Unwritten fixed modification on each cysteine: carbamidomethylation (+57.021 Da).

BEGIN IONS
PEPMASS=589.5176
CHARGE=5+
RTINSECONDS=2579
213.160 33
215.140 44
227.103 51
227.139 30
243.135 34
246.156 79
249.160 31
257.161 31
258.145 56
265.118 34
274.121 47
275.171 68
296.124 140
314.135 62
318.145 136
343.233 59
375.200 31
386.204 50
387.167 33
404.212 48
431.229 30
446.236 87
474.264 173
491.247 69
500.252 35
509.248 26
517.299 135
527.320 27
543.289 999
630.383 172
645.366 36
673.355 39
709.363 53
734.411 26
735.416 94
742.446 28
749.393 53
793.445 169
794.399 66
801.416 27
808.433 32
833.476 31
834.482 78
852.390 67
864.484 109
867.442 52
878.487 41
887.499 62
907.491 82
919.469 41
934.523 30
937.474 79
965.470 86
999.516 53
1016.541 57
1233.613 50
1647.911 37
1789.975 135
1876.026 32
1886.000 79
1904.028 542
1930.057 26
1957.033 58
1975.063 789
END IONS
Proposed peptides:
* KIGIDSKPLSVEAAHTAANAPESIPAEAR, 90%
Elemental formula: C127H211N37O43
Calculated mass: 2942.5461 Da
Precursor error: +1.9 ppm
Matched intensity: 52%
Backbone bonds with an ion: 10 of 28
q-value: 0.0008
Peak annotations:
227.103  int(PE)
246.156  y2
296.124  int(PES-H2O)
314.135  int(PES)
375.200  y3
446.236  y4
527.320  b5
543.289  y5
742.446  b7
794.399  y16-H2O 2+
1647.911  b16
1789.975  b18
1876.026  a19
1886.000  b19-H2O
1904.028  b19
1975.063  b20
Likely co-fragmented peptide: IEEVSLGNYR/2 at m/z 590.30, with b2 243.135, y4 509.248, y6 709.363, y7 808.433, y8 937.474

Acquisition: Sample conditions: organism: Treponema phagedenis; material: cell pellet. The digest was prepared with trypsin. Analysis was carried out on Q Exactive.